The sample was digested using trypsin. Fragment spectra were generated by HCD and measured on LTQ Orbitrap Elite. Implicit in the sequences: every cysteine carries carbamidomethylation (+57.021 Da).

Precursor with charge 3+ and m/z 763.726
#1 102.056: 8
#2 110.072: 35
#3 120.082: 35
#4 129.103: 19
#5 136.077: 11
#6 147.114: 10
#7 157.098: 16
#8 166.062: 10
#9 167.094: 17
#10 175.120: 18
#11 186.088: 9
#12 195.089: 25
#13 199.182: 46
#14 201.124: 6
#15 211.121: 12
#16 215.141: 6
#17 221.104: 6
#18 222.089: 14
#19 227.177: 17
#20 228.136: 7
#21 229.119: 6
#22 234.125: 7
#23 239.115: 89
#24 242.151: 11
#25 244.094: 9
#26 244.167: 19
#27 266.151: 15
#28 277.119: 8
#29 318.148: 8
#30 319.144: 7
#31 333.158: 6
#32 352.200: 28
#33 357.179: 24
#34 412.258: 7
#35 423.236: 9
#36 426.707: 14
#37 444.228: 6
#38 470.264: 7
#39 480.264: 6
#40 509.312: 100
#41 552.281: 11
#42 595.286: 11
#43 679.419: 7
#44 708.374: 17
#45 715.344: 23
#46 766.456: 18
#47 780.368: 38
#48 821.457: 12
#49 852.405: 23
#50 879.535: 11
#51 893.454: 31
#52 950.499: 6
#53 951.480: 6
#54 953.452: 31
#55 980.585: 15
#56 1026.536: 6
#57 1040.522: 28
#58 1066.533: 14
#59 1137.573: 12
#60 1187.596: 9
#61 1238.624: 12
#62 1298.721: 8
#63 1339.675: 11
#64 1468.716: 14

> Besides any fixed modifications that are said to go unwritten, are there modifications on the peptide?
No.

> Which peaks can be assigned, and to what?
y1 +R	175.120
y3 +TF	423.236
y4 +E	552.281
y5 +Y	715.344
y6 +H	852.405
y6 2+	426.707
y7 +T	953.452
y8 +L	1066.533
y9 +A	1137.573
y10 +T	1238.624
y11 +T	1339.675
y12 +E	1468.716
b2 +TH	239.115
b3 +L	352.200
b4 +Q	480.264
b5 +D	595.286
b6 +L	708.374
b7 +I	821.457
b8 +E	950.499
b2-H2O	221.104
a2	211.121
internal DL-CO	201.124
internal LT	215.141
internal DL	229.119
internal LQ	242.151
internal QD	244.094
internal LQD	357.179
internal LQDL	470.264
imm(E)	102.056
imm(H)	110.072
imm(F)	120.082
imm(Y)	136.077

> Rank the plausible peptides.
{"THLQDLIETTALTHYETFR": "99%"}
Further peaks fit a co-eluting peptide: LIGNFTLSGIPPAPK [z=2] - y1 147.114, b2 227.177, y2 244.167, y4 412.258, y5 509.312, y7 679.419, y8 766.456, y9 879.535, y10 980.585, y13 1298.721